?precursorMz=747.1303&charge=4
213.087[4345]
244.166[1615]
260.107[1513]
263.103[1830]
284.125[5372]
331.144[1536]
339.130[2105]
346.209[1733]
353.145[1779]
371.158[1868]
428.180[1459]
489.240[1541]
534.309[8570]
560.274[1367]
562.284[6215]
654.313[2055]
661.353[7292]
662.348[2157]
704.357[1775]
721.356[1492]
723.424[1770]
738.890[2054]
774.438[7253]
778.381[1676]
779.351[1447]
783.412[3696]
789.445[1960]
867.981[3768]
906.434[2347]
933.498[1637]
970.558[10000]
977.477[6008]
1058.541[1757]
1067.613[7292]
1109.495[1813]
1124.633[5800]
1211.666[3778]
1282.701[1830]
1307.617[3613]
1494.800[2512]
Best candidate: VVMTEFAQAMQAIAPDASGPPVIVSEAQK
Probability: 0.99
Modifications: none
Error: -2.2 ppm
Intensity explained: 75%
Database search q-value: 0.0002
From protein: Hopanoid biosynthesis-associated RND transporter HpnN (EHO51_02100, A0A3G8M3X5)
Location: 676-704
Measured neutral mass: 2984.492 Da
Stretches of unproven order: V1-E5, F6-A7, M10-A12, A14-D16, P21-V22, S25-E26, A27-K29
Peaks accounted for:
y9 970.558
y10++ 534.309
y6 661.353
y10 1067.613
y7 774.438
y5 562.284
b9 977.477
y11 1124.633
internal APD 284.125
internal PD 213.087
y12 1211.666
y16++ 783.412
b12 1307.617
b8 906.434
y15-H2O++ 738.890
internal PDAS 371.158
y13 1282.701
y3 346.209
b7 778.381
internal QAM 331.144
internal MQ 260.107
internal PDASG 428.180
b5 560.274

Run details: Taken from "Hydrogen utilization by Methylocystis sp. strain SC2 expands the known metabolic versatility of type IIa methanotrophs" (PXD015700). organism=Methylocystis hydrogenophila. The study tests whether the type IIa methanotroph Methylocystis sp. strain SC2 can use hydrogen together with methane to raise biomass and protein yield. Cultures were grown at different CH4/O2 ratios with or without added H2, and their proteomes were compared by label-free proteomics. The protein sample was treated with trypsin for digestion. Source instrument: Q Exactive.